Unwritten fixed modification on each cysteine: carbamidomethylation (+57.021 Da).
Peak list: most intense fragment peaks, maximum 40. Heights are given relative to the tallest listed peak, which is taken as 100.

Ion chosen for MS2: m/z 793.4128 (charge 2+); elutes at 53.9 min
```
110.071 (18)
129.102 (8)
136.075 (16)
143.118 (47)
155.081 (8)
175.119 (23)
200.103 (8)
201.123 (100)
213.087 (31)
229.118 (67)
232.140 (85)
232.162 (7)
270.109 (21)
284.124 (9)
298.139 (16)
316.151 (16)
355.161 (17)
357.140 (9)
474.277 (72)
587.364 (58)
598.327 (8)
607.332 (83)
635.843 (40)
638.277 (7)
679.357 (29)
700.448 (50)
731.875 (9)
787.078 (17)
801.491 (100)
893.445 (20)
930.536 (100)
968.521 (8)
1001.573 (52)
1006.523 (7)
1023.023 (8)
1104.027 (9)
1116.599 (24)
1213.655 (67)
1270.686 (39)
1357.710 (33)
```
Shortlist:
1) DLSGPDAETLLK(+114.04)GR (confidence 99%)
Formula: C66H112N20O25
Calculated monoisotopic mass: 1584.8107 Da
Precursor error: +0.2 ppm
Bond coverage: 12 of 13
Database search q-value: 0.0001
Protein: Tyrosine-protein phosphatase non-receptor type 6 (Ptpn6, P29351)
Position in protein: 8-21
Precursor neutral mass: 1584.811 Da
Order not shown by the fragments: D1-L2
Marked peaks: 155.08: int. GP | 175.12: y1 | 201.12: a2 | 213.09: int. PD | 229.12: b2 | 232.14: y2 | 270.11: int. GPD | 284.12: int. PDA | 298.14: b3-H2O | 316.15: b3 | 355.16: b4-H2O | 357.14: int. SGPD | 474.28: y3 | 587.36: y4 | 598.33: y10-H2O++ | 607.33: y10++ | 635.84: y11++ | 638.28: b7-H2O | 679.36: y12++ | 700.45: y5 | 801.49: y6 | 930.54: y7 | 1001.57: y8 | 1116.60: y9 | 1213.66: y10 | 1270.69: y11 | 1357.71: y12

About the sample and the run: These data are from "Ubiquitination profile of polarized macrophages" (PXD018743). Sampled organism(s): Mus musculus. Sample conditions: material: macrophages; treatment: lipopolysaccharide; extract: K-ε-GG ubiquitin remnant peptide enrichment. The proteins had been digested by trypsin. Mass spectrometer: Q Exactive. Fragmentation method: HCD.